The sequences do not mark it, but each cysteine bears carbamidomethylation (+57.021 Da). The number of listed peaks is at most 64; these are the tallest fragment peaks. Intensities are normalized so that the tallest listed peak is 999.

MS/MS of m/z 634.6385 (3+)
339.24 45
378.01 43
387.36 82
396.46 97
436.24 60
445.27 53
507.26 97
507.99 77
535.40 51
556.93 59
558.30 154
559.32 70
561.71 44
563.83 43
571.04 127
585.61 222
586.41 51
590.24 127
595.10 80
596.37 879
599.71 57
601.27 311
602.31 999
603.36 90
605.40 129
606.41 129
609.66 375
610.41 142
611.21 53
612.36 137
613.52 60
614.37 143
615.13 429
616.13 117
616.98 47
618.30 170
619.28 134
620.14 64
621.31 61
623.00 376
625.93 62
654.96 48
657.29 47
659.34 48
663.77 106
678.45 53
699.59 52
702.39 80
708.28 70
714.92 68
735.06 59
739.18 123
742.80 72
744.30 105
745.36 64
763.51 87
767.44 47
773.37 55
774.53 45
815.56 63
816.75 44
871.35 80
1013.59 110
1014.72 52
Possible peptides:
* RISGNHGS(+79.97)PTASVAQSPR | probable, 90%
* RIS(+79.97)GNHGSPTASVAQSPR | unlikely, 5%
Positional isomers that this scan does not fully resolve.
Modified residues: phosphorylation on S8 | Formula: C74H125N28O29P | Precursor mass error: +1.7 ppm | Intensity explained: 35% | Cleavages seen: 6 of 17 | Precursor neutral mass: 1900.894 Da | Stretches of unproven order: R1-S3, G4-S8, P9-A11, Q15-R18
Peak labels, taking the likeliest candidate: 339.24 (b3-H2O), 396.46 (b8-H3PO4++), 507.26 (y10++), 558.30 (y5), 559.32 (y5 iso1), 602.31 (prec-H3PO4+++), 614.37 (b12-H2O++), 623.00 (b12++), 657.29 (y6), 659.34 (b14-H3PO4++), 663.77 (b13-H2O++), 708.28 (b14++), 744.30 (y7), 745.36 (y7 iso1), 763.51 (b15-H2O++), 773.37 (y15++), 871.35 (b8-H2O), 1013.59 (y10), 1014.72 (y10 iso1)

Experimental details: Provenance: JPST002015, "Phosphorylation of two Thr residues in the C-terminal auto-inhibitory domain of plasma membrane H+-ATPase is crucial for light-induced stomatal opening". The sample was sourced from Arabidopsis thaliana. The enzyme used for digestion was trypsin. Acquired on LTQ Orbitrap. Fragment m/z values are accurate only to about 0.5.